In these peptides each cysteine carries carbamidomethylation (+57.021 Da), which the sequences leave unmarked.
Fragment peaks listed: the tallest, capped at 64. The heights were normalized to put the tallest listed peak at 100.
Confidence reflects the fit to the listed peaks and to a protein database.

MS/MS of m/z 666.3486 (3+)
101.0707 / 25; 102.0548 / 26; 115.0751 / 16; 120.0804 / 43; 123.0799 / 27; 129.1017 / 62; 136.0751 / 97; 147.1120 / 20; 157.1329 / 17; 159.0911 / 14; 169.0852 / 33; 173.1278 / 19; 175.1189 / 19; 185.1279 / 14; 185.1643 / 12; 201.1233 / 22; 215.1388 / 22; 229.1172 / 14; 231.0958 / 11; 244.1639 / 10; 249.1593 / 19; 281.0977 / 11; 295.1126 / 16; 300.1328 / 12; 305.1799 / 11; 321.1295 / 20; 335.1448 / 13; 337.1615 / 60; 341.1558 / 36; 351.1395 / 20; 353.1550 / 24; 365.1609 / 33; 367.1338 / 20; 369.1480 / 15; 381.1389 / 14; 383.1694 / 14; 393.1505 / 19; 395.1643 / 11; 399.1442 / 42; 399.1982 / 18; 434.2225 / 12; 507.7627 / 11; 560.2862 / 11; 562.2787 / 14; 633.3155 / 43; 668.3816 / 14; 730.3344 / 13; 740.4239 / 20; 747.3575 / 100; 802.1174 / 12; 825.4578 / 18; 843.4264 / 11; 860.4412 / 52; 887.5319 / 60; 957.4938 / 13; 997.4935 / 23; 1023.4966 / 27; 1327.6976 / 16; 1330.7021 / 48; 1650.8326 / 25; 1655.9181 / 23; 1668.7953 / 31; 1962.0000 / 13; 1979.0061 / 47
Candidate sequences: {"QFQKVITEYLNAQESAK": "99%"}
Formula: C89H141N23O29
Theoretical neutral mass: 1996.0266 Da
Cleavages seen: 8 of 16
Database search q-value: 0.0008
Neutral mass: 1996.024 Da
Order not fixed by the main ion series: Q1-E8, S15-A16
Annotated peaks: 101.0707 a1; 102.0548 Imm-E; 120.0804 Imm-F; 129.1017 y1-18; 136.0751 Imm-Y; 147.1120 y1; 201.1233 y2-17; 305.1799 y3; 434.2225 y4; 560.2862 b9-18(2+); 562.2787 y5; 633.3155 y6; 730.3344 y7-17; 747.3575 y7; 860.4412 y8; 957.4938 b8-17; 1023.4966 y9

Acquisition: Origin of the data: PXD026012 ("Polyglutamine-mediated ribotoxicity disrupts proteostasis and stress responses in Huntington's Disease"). Species in the dataset: Homo sapiens and Mus musculus. Polysome or detergent-resistant aggregate proteins precipitated with methanol-chloroform, reduced, alkylated and trypsin digested in urea. Peptides were separated by nanoLC on a C18 EASY-Spray column and analysed by data-dependent MS/MS on a Q Exactive Plus or Orbitrap Elite. Sample details: method: HCD, Orbitrap MS/MS peak list (MaxQuant). Enzyme: trypsin. The software merged each recognised isotope cluster into one peak at charge 1.